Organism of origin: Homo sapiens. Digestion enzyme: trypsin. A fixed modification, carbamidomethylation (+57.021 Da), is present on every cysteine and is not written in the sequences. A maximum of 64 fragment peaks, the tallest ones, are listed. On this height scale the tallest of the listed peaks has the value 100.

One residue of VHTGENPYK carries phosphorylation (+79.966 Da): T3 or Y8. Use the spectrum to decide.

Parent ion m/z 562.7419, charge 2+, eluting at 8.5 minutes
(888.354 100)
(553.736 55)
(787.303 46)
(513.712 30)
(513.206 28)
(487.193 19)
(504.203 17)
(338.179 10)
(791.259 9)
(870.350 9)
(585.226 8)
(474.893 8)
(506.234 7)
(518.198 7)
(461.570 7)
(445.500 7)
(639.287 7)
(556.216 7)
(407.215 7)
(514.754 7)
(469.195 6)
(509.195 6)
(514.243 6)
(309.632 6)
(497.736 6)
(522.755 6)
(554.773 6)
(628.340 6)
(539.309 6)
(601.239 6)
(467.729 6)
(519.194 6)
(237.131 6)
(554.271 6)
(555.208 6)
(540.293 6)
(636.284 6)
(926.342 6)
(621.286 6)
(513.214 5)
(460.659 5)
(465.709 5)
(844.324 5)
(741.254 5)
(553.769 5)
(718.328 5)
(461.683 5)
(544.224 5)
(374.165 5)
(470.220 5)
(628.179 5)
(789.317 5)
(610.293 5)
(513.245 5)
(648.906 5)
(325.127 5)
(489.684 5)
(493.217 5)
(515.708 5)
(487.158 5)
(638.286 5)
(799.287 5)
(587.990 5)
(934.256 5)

Site assignment: Y8 (VHTGENPY(ph)K). A modification at Y8 accounts for b3 at 338.179, y3 at 487.193 and y6 at 787.303, whereas one at T3 does not.

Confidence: very high
Interpreted peaks:
- 888.354: y7
- 553.736: precursor-H2O^2
- 787.303: y6
- 513.712: y8^2 isotope
- 513.206: y8^2
- 487.193: y3
- 504.203: y8-H2O^2
- 338.179: b3
- 870.350: y7-H2O
- 506.234: b5-H2O
- 601.239: y4
- 237.131: b2
- 718.328: b7-NH3
- 610.293: a6
- 489.684: b8^2
- 638.286: b6